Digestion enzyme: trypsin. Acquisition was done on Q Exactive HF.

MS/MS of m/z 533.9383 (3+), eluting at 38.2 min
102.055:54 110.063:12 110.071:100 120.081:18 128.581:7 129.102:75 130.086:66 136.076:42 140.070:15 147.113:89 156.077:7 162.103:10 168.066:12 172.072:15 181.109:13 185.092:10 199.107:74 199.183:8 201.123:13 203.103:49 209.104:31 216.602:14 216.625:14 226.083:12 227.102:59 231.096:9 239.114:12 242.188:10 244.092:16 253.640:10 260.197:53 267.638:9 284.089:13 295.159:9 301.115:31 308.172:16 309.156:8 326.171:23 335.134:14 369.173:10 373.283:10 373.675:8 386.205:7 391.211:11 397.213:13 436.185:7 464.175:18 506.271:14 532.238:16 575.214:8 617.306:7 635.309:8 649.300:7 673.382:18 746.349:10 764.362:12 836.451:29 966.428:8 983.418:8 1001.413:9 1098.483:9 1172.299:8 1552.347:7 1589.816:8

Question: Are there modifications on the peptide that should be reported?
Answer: No, nothing to report.

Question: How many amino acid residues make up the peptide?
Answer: The peptide is 14 residues long.

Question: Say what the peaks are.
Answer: 147.113 y(1) +K | 260.197 y(2) +L | 373.283 y(3) +I | 673.382 y(6) +GNE | 836.451 y(7) +Y | 227.102 b(2) +PE | 326.171 b(3) +V | 397.213 b(4) +A | 267.638 b(5)^2 +H | 635.309 b(6) +T | 764.362 b(7) +E | 1098.483 b(10) +YGN | 129.102 y(1)-H2O | 130.086 y(1)-NH3 | 242.188 y(2)-H2O | 617.306 b(6)-H2O | 309.156 b(6)-H2O^2 | 746.349 b(7)-H2O | 373.675 b(7)-H2O^2 | 966.428 b(9)-H2O | 199.107 a(2) | 172.072 internal GN | 181.109 internal AH-CO | 203.103 internal TE-CO | 209.104 internal AH | 226.083 internal NE-H2O | 231.096 internal TE | 239.114 internal HT | 244.092 internal NE | 301.115 internal GNE | 308.172 internal VAH | 335.134 internal YGN | 464.175 internal EYGN | 102.055 imm. E | 110.071 imm. H | 136.076 imm. Y

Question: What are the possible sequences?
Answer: PEVAHTEYGNEILK
Match probability: 99%